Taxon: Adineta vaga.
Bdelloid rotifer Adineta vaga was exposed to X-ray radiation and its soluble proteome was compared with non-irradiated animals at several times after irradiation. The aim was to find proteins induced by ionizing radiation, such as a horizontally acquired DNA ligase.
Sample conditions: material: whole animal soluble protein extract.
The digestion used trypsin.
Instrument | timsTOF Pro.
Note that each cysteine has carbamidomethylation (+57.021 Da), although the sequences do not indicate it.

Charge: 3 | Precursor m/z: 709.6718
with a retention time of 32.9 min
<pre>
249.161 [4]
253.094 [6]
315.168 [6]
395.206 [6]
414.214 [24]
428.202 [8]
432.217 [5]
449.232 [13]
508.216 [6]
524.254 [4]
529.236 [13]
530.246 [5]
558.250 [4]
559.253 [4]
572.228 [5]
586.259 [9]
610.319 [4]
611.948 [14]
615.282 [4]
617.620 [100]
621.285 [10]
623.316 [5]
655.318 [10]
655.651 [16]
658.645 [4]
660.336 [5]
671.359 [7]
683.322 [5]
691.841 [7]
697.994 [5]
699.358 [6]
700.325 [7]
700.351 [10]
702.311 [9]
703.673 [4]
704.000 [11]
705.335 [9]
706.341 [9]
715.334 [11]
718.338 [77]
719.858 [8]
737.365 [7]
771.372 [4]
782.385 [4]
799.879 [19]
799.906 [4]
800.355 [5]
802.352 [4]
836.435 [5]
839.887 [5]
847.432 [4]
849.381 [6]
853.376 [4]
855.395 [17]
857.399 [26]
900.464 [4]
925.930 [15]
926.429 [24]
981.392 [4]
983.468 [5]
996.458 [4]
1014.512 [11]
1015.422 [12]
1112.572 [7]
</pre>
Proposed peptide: YLHDGITVNVCHPGDSNTK
Confidence: very strong, 99%
Modified residues: only the fixed ones
Mass error: +4.0 ppm
Explained intensity: 69%
Backbone bonds with an ion: 10 of 18
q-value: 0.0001
Residues the ladder does not order: I6-V10, G14-D15, S16-K19
Ions assigned:
<pre>
249.161 [4] [a2]
253.094 [6] [HD internal]
315.168 [6] [TVN internal]
395.206 [6] [n/a]
414.214 [24] [b3]
428.202 [8] [y8++]
432.217 [5] [n/a]
449.232 [13] [y4]
508.216 [6] [y9++]
524.254 [4] [n/a]
529.236 [13] [b4]
530.246 [5] [n/a]
558.250 [4] [n/a]
559.253 [4] [n/a]
572.228 [5] [PGDSNT internal]
586.259 [9] [b5]
610.319 [4] [n/a]
611.948 [14] [n/a]
615.282 [4] [n/a]
617.620 [100] [y17+++]
621.285 [10] [y6]
623.316 [5] [n/a]
655.318 [10] [y18+++]
655.651 [16] [y18+++ 13C]
658.645 [4] [n/a]
660.336 [5] [n/a]
671.359 [7] [n/a]
683.322 [5] [n/a]
691.841 [7] [n/a]
697.994 [5] [n/a]
699.358 [6] [n/a]
700.325 [7] [y7-H2O]
700.351 [10] [n/a]
702.311 [9] [n/a]
703.673 [4] [precursor-H2O+++]
704.000 [11] [precursor-NH3+++]
705.335 [9] [b12++]
706.341 [9] [n/a]
715.334 [11] [n/a]
718.338 [77] [y7]
719.858 [8] [n/a]
737.365 [7] [n/a]
771.372 [4] [y14++]
782.385 [4] [n/a]
799.879 [19] [y15++]
799.906 [4] [n/a]
800.355 [5] [n/a]
802.352 [4] [n/a]
836.435 [5] [n/a]
839.887 [5] [b15++]
847.432 [4] [n/a]
849.381 [6] [n/a]
853.376 [4] [n/a]
855.395 [17] [y8]
857.399 [26] [y16++]
900.464 [4] [n/a]
925.930 [15] [y17++]
926.429 [24] [y17++ 13C]
981.392 [4] [n/a]
983.468 [5] [n/a]
996.458 [4] [n/a]
1014.512 [11] [n/a]
1015.422 [12] [y9]
1112.572 [7] [b10]
</pre>